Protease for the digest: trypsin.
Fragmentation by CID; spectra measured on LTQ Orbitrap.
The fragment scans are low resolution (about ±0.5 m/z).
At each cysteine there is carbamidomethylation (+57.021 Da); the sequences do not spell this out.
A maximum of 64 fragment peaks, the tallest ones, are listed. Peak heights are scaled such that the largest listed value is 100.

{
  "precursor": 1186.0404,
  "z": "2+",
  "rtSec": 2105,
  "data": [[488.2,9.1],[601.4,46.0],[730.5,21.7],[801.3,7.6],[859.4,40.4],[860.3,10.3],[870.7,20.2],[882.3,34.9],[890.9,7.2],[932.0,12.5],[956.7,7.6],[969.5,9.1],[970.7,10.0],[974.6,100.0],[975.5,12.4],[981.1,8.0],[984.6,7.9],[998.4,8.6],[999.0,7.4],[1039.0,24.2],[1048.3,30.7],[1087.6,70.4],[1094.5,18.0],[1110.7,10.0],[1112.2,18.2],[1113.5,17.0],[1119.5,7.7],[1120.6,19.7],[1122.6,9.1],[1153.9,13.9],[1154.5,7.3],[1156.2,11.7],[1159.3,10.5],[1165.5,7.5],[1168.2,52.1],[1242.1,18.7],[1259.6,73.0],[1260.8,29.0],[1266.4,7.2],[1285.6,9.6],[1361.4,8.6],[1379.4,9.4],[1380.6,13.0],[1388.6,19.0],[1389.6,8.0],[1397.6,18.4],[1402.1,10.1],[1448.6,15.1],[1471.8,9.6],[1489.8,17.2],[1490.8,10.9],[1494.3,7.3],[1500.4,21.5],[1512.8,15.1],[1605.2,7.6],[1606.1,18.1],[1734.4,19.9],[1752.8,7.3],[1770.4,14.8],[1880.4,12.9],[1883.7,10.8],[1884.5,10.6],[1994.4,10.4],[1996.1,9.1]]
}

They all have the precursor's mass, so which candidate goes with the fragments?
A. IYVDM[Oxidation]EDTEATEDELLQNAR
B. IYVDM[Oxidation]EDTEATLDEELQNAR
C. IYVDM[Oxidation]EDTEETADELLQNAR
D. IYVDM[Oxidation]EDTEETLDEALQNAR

(B)
Matched b and y ions by option: 15 for A, 20 for B, 14 for C and 15 for D.

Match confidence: 99%
What each peak is: {"y4": 488.2, "y5": 601.4, "y6": 730.5, "y7": 859.4, "y8": 974.6, "y9": 1087.6, "y11": 1259.6, "y12": 1388.6, "y13": 1489.8, "y17^2": 998.4, "y18^2": 1048.3, "b7": 882.3, "b12": 1397.6, "b13": 1512.8, "b16": 1883.7, "y8-H2O": 956.7, "y13-H2O": 1471.8, "y16-H2O^2": 932.0, "y18-H2O^2": 1039.0, "y19-H2O^2": 1120.6, "b9-H2O": 1094.5, "b10-H2O": 1165.5, "b11-H2O": 1266.4, "b15-H2O": 1752.8, "y7+i": 860.3, "y8+i": 975.5, "y11+i": 1260.8, "y12+i": 1389.6, "y13+i": 1490.8, "b16+i": 1884.5}